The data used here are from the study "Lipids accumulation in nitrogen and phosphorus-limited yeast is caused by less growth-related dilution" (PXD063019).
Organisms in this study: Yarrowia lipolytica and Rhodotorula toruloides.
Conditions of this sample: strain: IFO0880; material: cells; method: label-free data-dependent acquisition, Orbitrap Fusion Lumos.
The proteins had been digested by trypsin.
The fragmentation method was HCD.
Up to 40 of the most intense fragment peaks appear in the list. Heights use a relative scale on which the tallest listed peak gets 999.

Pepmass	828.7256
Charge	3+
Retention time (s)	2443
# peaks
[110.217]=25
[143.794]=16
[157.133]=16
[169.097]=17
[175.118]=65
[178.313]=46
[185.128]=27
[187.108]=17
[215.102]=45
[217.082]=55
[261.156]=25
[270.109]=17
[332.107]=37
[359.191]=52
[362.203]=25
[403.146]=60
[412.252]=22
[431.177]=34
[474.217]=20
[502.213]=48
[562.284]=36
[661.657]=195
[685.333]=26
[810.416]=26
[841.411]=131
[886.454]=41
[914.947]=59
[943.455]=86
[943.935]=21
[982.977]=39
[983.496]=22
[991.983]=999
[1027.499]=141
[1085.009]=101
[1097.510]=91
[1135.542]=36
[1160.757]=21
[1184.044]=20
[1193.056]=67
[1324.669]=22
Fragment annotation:
mz,ion
261.156,y3
362.203,y4
562.284,y6
1097.510,y11
841.411,y16(2+)
914.947,y17(2+)
943.455,y18(2+)
991.983,y19(2+)
1027.499,y20(2+)
1085.009,y21(2+)
1135.542,y22(2+)
1193.056,y23(2+)
215.102,b2
431.177,b4
502.213,b5
474.217,y5-NH3
982.977,y19-H2O(2+)
1184.044,y23-H2O(2+)
685.333,b13-H2O(2+)
187.108,a2
169.097,AP internal
217.082,DT internal
332.107,DTD internal
403.146,DTDA internal
Peptide: VDTDAPGFTQQARPPPEDAETGGK
Certainty: 99%
Other possibilities: -
Modifications: none; Elemental formula: C105H162N30O40; Share of listed intensity explained: 78%; Precursor neutral mass: 2483.155 Da; Order not fixed by the main ion series: T9-R13, P14-D18, A19-E20, G22-K24